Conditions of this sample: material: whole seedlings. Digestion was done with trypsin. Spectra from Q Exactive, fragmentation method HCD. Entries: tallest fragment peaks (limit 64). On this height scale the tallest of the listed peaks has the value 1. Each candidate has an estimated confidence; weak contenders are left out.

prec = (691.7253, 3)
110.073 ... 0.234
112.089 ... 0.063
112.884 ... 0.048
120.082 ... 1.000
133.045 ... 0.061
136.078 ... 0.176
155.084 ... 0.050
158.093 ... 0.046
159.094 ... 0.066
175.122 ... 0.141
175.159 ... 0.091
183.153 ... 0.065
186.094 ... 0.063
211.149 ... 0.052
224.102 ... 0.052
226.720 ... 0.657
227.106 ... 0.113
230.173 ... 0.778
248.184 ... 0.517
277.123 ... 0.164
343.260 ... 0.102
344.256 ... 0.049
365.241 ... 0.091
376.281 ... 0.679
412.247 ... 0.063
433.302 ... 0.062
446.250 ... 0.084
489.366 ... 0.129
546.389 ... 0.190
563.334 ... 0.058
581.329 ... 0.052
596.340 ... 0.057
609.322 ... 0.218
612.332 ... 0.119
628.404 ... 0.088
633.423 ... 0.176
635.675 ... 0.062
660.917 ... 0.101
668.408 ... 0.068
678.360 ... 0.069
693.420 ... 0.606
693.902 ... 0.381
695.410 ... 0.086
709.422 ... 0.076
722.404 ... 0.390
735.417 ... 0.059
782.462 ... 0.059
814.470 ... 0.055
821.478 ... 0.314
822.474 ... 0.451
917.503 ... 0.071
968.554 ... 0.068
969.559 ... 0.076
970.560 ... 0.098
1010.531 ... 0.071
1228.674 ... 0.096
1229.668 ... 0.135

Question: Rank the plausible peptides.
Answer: [+229.1629]-DTYIVFEASNASGIK[+229.1629]
Probability correct: 0.99

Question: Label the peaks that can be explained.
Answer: 376.281 = y1 | 489.366 = y2 | 546.389 = y3 | 633.423 = y4 | 814.470 = y13^2+ | 446.250 = b2 | 609.322 = b3 | 722.404 = b4 | 821.478 = b5 | 968.554 = b6 | 581.329 = a3 | 120.082 = Imm-F | 136.078 = Imm-Y | 230.173 = whole tag | 969.559 = b6 iso1

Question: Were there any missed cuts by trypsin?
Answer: The peptide contains none.